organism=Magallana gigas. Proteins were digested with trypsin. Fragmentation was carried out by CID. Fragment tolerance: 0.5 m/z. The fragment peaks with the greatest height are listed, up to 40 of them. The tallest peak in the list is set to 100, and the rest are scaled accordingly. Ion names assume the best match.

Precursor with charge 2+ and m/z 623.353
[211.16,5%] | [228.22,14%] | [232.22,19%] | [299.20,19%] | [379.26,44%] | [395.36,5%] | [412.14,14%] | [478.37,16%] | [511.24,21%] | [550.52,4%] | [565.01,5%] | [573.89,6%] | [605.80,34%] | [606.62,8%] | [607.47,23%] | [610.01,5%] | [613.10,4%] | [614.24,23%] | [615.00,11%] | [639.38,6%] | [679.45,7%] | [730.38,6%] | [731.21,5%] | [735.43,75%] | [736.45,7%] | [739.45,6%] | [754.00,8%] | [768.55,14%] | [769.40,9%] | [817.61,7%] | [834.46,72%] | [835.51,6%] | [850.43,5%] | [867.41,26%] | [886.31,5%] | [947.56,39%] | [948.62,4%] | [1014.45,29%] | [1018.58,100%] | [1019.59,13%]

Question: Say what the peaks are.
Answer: {"y2": 232.22, "y3": 379.26, "y4": 478.37, "y5": 607.47, "y6": 735.43, "y7": 834.46, "y8": 947.56, "y9": 1018.58, "y10^2+": 573.89, "b2": 228.22, "b3": 299.20, "b4": 412.14, "b5": 511.24, "b6": 639.38, "b7": 768.55, "b8": 867.41, "b9": 1014.45, "y10-H2O^2+": 565.01, "b2-NH3": 211.16, "b4-NH3": 395.36, "b8-NH3": 850.43, "parent-H2O^2+": 614.24, "y6 isotope": 736.45, "y7 isotope": 835.51, "y8 isotope": 948.62, "y9 isotope": 1019.59}

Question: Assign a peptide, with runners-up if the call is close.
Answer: VQALVQEVFGR
Match confidence: 99%

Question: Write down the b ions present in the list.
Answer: b2, b3, b4, b5, b6, b7, b8 and b9.

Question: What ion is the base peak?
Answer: Assignment for m/z 1018.58: y9, i.e. the last 9 residues (ALVQEVFGR), charge 1+.

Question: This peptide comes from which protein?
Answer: Stress-70 protein, mitochondrial (CGI_10016162, K1P9D0), residues 411 to 421; number of other genes with the same peptide: 6.

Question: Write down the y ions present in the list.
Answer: y2, y3, y4, y5, y6, y7, y8, y9 and y10.